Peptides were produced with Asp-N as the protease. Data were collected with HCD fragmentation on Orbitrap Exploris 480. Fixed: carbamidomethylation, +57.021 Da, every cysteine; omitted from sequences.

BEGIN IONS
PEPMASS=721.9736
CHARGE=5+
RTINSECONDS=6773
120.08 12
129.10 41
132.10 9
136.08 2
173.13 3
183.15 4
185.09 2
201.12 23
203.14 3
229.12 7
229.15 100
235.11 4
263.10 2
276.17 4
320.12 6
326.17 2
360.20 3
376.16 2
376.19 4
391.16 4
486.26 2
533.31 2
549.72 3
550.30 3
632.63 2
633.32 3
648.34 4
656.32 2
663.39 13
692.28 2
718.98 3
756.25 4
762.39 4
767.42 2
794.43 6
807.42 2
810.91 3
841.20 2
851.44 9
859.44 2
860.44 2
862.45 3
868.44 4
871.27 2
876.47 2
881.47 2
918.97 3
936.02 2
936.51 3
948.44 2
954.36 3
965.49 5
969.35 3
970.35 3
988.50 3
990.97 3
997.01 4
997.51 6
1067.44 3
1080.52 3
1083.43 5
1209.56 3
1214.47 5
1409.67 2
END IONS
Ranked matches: {"DIKEFKSMFIVFKGVTPTKTVEDNGMLRFEV": 0.90}
Mods: none
Formula: C165H261N39O47S2
Monoisotopic mass: 3604.8673 Da
Mass error: -9.9 ppm
Backbone bonds with an ion: 16 of 30
Order not fixed by the main ion series: D1-I2, K3-E4, K6-M8, I10-K13, G14-V15, P17-K19, T20-V21, R28-V31
Identified fragments:
| m/z | ion |
|---|---|
| 550.30 | y4 |
| 663.39 | y5 |
| 794.43 | y6 |
| 851.44 | y7 |
| 965.49 | y8 |
| 1080.52 | y9 |
| 1209.56 | y10 |
| 1409.67 | y12 |
| 868.44 | y15²⁺ |
| 918.97 | y16²⁺ |
| 997.01 | y18²⁺ |
| 876.47 | y23³⁺ |
| 229.12 | b2 |
| 486.26 | b4 |
| 633.32 | b5 |
| 376.19 | b9³⁺ |
| 936.02 | b16²⁺ |
| 810.91 | y14-H2O²⁺ |
| 859.44 | y15-H2O²⁺ |
| 988.50 | y18-NH3²⁺ |
| 201.12 | a2 |
| 533.31 | KEFK internal |
| 120.08 | F immonium |
| 936.51 | b16²⁺ M+1 |
| 997.51 | y18²⁺ M+1 |